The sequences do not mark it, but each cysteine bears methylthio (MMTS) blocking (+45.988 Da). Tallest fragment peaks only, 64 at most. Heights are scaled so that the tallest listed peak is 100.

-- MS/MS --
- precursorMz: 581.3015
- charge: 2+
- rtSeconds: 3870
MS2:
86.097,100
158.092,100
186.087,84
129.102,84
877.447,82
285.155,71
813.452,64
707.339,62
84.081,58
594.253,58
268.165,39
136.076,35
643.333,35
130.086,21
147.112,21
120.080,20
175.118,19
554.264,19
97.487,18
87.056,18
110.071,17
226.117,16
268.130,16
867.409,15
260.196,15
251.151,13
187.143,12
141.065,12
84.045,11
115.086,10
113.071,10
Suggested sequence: NAVGILGNM(+15.99)EK, probability 0.99
Modifications: oxidation on M9
Monoisotopic mass: 1160.5860 Da
Error: +2.1 ppm
Matched intensity: 68%
Backbone bonds with an ion: 5 of 10
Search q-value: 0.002
Organism: Saccharomyces cerevisiae
Precursor neutral mass: 1160.588 Da
Residues whose order the peaks leave open: N1-A2, G4-I5, G7-E10
Fragment matches:
mz,ion
147.11,y1 +K
594.25,y5
707.34,y6 +L
877.45,y8 +GI
186.09,b2 +NA
285.16,b3 +V
129.10,y1-H2O
130.09,y1-NH3
268.13,b3-NH3
87.06,a1
158.09,a2
84.05,Imm-E-H2O
84.08,Imm-K-NH3
86.10,Imm-L/I

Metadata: The origin of the sample is Saccharomyces cerevisiae. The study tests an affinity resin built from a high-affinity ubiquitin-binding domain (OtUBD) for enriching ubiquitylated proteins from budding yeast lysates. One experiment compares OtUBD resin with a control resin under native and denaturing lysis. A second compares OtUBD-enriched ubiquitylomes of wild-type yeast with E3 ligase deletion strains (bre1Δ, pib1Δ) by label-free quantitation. Experimental condition: material: whole cell lysate, affinity pulldown eluate; medium: YPD; time: mid-exponential phase. Digestion protease: trypsin. MS instrument: Q Exactive.